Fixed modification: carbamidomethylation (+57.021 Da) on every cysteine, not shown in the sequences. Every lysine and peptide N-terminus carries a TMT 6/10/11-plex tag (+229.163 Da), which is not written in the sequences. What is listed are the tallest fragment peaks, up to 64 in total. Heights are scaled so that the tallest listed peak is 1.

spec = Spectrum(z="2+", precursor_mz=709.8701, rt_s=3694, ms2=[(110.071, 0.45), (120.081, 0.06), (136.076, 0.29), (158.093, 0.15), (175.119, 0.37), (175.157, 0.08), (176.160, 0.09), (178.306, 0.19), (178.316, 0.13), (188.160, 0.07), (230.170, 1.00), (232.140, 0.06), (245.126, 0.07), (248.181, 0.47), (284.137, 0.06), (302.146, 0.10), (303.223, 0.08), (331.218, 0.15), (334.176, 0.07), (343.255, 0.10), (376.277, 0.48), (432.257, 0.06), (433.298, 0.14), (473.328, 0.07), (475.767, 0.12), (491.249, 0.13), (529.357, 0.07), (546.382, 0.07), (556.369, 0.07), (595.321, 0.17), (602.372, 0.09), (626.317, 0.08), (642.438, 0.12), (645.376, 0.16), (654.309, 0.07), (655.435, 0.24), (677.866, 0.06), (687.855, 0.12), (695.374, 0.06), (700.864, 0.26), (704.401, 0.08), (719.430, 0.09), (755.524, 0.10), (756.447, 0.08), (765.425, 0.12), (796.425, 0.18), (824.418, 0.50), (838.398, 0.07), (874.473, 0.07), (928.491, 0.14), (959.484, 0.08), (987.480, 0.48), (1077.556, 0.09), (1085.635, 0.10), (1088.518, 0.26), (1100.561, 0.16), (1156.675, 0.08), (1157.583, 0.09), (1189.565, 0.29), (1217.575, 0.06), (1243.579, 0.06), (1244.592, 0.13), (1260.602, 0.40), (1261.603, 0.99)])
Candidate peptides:
1. TCYGIYLGSR, very high
Modifications: only the fixed ones
Theoretical neutral mass: 1417.7227 Da
Matched intensity: 45%
Cleavages seen: 8 of 9
Precursor neutral mass: 1417.726 Da
Fragment ions:
230.170	intact tag
824.418	b5
987.480	b6
175.119	y1
136.076	Y immonium
1088.518	y9
700.864	precursor-18^2
796.425	a5
595.321	y5
1100.561	b7
331.218	b1
158.093	y1-17
928.491	y8
491.249	b2
765.425	y7
302.146	y3-17
1157.583	b8
303.223	a1
626.317	a3
959.484	a6
654.309	b3
334.176	int. YGI
245.126	y2-17
432.257	y4

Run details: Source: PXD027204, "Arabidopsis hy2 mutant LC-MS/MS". Derived from Arabidopsis thaliana. Sample conditions: strain: Col-4; material: seedlings; genotype: wild type; medium: half-strength Murashige and Skoog, 1% sucrose, agar; fraction: 5. Proteins were digested with trypsin. Mass spectrometer Orbitrap Fusion Lumos, fragmentation HCD.